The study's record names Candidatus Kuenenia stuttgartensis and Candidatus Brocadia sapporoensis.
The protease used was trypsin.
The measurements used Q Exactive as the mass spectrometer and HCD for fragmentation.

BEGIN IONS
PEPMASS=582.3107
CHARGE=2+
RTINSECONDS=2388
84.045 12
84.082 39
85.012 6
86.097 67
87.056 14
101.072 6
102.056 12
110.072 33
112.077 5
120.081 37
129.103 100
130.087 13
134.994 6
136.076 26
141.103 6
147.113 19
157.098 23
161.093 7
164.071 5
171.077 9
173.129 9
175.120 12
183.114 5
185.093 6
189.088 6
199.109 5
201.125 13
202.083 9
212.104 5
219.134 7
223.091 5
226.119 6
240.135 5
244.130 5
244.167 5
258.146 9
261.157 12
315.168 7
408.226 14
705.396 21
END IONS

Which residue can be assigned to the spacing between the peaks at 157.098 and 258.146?
A difference of 101.048 is observed; it matches threonine (T), residue mass 101.048.

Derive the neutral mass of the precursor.
M = (m/z − 1.00728) × 2 = 1162.607 Da.

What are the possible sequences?
GVTSNPSIFNK (confidence 99%)

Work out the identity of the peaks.
84.082 imm K-17
86.097 imm L/I
87.056 imm N
120.081 imm F
129.103 a2
130.087 y1-17
147.113 y1
157.098 b2
161.093 internal TS-28
171.077 internal TS-18
173.129 internal VT-28
183.114 internal VT-18
185.093 internal PS
189.088 internal TS
201.125 internal VT
202.083 internal SN
212.104 internal NP
240.135 b3-18
244.130 y2-17
258.146 b3
261.157 y2
408.226 y3
705.396 y6